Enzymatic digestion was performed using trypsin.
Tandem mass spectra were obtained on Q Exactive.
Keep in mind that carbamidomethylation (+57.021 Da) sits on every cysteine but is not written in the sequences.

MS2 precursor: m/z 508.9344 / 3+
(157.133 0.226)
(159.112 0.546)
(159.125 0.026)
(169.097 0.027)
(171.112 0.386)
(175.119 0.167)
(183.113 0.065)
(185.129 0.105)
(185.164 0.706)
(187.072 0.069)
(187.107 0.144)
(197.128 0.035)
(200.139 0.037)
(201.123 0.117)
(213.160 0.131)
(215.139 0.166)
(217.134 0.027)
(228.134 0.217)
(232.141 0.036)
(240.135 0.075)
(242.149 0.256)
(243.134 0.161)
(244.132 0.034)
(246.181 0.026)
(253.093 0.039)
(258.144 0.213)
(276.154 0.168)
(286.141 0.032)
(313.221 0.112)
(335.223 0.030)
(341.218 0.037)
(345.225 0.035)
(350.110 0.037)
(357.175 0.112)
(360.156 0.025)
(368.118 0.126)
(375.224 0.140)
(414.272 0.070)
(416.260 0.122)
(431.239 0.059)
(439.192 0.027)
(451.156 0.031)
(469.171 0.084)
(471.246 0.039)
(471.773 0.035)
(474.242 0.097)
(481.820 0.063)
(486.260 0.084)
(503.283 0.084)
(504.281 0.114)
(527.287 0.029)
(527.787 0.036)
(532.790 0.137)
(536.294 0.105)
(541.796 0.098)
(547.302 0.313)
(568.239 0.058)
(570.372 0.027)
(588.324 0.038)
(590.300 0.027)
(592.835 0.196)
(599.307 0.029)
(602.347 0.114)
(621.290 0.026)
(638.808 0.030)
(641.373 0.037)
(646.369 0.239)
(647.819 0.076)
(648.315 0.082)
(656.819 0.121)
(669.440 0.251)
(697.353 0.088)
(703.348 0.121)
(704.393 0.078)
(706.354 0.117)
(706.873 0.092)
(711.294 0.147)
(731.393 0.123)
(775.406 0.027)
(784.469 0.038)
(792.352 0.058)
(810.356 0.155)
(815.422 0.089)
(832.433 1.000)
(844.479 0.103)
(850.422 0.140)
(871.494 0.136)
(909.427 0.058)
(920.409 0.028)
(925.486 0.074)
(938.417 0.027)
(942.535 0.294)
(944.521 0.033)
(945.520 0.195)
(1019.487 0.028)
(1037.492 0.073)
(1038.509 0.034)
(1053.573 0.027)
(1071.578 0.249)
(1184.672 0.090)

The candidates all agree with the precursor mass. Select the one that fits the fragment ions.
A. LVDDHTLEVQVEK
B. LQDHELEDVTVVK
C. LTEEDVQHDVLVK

A, sequence LVDDHTLEVQVEK.

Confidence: 99%
What each peak is: y2 +EK at 276.154 | y3 +V at 375.224 | y4 +Q at 503.283 | y5 +V at 602.347 | y6 +E at 731.393 | y7 +L at 844.479 | y8 +T at 945.520 | y9^2 +H at 541.796 | y10^2 +D at 599.307 | y11^2 +D at 656.819 | y12^2 +V at 706.354 | b2 +LV at 213.160 | y2-H2O at 258.144 | y4-NH3 at 486.260 | y9-H2O^2 at 532.790 | y10-H2O^2 at 590.300 | y11-H2O^2 at 647.819 | y11-NH3^2 at 648.315 | y12-H2O^2 at 697.353 | a2 at 185.164 | internal EVQ at 357.175 | internal DDH at 368.118
Likely interfering peptide: LGAVIEASDVRPAVK (3+), giving b2 at 171.112 | b3 at 242.149 | y2 at 246.181 | b4 at 341.218 | y4 at 414.272 | y5 at 570.372 | y6 at 669.440 | y7 at 784.469 | y8 at 871.494 | y9 at 942.535 | y10 at 1071.578